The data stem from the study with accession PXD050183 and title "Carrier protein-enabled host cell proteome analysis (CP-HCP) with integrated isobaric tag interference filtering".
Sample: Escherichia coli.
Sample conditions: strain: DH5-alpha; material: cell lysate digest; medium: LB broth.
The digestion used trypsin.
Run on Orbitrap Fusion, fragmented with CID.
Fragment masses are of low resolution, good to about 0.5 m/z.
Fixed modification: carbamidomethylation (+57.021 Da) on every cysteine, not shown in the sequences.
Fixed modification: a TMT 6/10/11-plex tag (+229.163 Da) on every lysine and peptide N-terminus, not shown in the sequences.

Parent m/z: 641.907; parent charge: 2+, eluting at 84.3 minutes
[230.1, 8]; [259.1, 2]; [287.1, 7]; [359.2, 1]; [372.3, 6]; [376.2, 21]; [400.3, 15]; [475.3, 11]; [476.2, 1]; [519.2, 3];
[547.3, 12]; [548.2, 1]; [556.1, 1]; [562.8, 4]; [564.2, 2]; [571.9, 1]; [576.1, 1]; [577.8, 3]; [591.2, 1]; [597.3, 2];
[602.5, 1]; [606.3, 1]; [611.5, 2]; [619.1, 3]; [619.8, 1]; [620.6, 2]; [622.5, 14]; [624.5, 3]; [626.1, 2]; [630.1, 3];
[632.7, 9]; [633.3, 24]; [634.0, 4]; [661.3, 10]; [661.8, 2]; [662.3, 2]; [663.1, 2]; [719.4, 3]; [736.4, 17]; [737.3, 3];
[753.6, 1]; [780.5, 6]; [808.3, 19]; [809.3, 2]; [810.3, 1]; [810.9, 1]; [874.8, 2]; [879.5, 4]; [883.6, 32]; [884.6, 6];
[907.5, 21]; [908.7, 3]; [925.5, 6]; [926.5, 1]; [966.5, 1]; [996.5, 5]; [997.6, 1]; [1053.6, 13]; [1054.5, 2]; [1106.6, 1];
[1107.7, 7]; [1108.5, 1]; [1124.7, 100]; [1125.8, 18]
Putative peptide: GLFNFVK 99%
Modifications: only the fixed ones; Calculated mass: 1281.7851 Da; Bond coverage: 6 of 6; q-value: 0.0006; Source protein: Potassium binding protein Kbp (kbp, P0ADE6); Position in protein: 2-8; Protein's organism: Escherichia coli; Observed mass: 1281.799 Da; Stretches of unproven order: none
Labelled peaks: b1 (287.1), a2 (372.3), y1 (376.2), b2 (400.3), y2 (475.3), y2 M+1 (476.2), a3 (519.2), b3 (547.3), b3 M+1 (548.2), y3 (622.5), p-H2O^2 (632.7), b4 (661.3), y4-NH3 (719.4), y4 (736.4), y4 M+1 (737.3), a5 (780.5), b5 (808.3), b5 M+1 (809.3), a6 (879.5), y5 (883.6), y5 M+1 (884.6), b6 (907.5), b6 M+1 (908.7), y6 (996.5), y6 M+1 (997.6)